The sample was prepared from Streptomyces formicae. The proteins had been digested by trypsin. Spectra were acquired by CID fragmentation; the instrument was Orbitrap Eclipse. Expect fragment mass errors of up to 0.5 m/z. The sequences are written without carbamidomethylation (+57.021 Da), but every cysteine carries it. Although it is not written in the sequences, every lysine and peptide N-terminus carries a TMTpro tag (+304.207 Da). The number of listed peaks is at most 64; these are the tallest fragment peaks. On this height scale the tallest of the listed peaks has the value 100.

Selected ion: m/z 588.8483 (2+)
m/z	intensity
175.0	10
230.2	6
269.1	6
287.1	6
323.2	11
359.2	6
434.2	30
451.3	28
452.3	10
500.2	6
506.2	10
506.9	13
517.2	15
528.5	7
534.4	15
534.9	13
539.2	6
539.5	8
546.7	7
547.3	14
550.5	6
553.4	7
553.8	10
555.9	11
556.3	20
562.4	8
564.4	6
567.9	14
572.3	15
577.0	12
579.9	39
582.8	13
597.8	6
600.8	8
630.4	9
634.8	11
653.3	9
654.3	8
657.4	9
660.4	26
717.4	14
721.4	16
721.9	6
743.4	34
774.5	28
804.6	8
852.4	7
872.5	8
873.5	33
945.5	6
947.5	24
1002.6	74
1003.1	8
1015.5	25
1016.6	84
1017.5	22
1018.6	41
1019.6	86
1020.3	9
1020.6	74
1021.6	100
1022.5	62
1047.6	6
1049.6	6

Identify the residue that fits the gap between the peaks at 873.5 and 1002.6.
Delta = 129.1; match: glutamate (E) (residue mass 129.0).

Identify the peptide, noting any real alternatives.
ELLGGVER
Certainty: 99%
Close rivals: nothing close

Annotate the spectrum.
175.0 y(1); 287.1 y(2)-NH3; 434.2 b(1); 500.2 y(5)-NH3; 517.2 y(5); 547.3 b(2); 579.9 precursor-H2O 2+; 630.4 y(6); 660.4 b(3); 717.4 b(4); 743.4 y(7); 774.5 b(5); 873.5 b(6); 1002.6 b(7)

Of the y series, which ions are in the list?
y1, y5, y6 and y7.

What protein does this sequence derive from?
Aminoglycoside phosphotransferase domain-containing protein (KY5_6316c, A0A291QIM6), residues 125 to 132 (other genes whose proteins hold it: 1).

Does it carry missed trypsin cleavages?
Missed cleavages: none.

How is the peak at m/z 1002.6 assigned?
The ion b(7) accounts for m/z 1002.6: the first 7 residues (ELLGGVE), charge 1+.